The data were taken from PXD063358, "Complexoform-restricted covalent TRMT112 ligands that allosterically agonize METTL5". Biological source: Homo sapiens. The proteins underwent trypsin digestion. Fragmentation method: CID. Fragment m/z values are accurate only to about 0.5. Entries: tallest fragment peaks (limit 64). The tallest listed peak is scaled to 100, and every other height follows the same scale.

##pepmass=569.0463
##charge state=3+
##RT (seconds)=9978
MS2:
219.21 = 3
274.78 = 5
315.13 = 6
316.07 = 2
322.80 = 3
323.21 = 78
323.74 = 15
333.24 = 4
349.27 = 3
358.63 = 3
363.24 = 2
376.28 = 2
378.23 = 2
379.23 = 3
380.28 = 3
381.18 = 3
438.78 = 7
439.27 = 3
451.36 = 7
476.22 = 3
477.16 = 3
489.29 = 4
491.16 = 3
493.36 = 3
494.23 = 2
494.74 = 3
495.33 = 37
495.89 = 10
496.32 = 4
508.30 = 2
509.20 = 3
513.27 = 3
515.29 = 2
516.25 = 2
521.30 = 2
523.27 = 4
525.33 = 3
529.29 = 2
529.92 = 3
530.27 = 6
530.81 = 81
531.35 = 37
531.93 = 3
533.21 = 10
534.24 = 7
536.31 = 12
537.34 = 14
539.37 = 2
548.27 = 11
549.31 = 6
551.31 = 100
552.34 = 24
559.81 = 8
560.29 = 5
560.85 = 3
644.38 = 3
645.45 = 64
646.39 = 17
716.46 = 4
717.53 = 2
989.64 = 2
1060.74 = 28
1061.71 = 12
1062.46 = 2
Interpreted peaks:
  551.31 b2
  530.81 b7++
  323.21 y3++
  645.45 y3
  495.33 b6++
  1060.74 b7
  552.34 b2 iso1
  646.39 y3 iso1
  1061.71 b7 iso1
  548.27 y2
  533.21 b2-H2O
  438.78 b5++
  451.36 y1
  716.46 y4
  989.64 b6
  717.53 y4 iso1
Peptide candidates:
#1 [TMTpro]-FVILVLAPPK[TMTpro] (prob. 99%)
Mods: a TMTpro tag on the N-terminus and a TMTpro tag on K10
Theoretical neutral mass: 1704.1199 Da
Mass error: -1.7 ppm
Share of listed intensity explained: 68%
Backbone bonds with an ion: 6 of 9
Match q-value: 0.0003
Measured neutral mass: 1704.117 Da
Order not shown by the fragments: F1-V2, I3-V5